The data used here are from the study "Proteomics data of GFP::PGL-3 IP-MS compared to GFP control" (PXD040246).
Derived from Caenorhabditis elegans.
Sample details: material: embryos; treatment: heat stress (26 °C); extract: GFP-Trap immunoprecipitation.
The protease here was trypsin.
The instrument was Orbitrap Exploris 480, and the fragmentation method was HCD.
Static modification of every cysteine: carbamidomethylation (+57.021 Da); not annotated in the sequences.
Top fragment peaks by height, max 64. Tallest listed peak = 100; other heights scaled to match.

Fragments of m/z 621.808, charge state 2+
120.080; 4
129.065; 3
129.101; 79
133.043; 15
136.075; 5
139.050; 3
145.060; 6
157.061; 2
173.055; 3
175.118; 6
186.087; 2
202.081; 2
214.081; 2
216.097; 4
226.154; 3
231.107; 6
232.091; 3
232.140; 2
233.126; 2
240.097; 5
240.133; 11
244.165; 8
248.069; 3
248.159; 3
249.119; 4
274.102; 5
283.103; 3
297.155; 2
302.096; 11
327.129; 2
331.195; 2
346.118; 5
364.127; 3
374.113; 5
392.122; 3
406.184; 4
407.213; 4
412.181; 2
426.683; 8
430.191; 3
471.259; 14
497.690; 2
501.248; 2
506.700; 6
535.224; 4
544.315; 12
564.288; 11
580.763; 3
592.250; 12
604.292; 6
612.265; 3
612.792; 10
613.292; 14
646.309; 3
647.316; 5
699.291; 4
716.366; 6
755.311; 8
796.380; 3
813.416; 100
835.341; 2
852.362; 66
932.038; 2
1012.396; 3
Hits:
* N[+0.9840]GEKPGDAQIGR	secure
Chemical formula: C50H83N17O20
Theoretical neutral mass: 1241.6000 Da
Matched intensity: 39%
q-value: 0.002
Protein: Eukaryotic translation initiation factor 3 subunit F (eif-3.F, Q18967)
Residues: 231-242
Taxon: Caenorhabditis elegans
Precursor neutral mass: 1241.601 Da
Order not fixed by the main ion series: G6-D7, A8-I10
Fragment ions: [(145.06, "a2"), (173.06, "b2"), (175.12, "y1"), (232.14, "y2"), (274.10, "a3"), (302.10, "b3"), (407.21, "y8^2+"), (412.18, "b4-H2O"), (430.19, "b4"), (471.26, "y9^2+"), (544.32, "y5"), (564.29, "y11^2+"), (612.79, "p-H2O^2+"), (613.29, "p-NH3^2+"), (699.29, "b7"), (716.37, "y7"), (796.38, "y8-NH3"), (813.42, "y8")]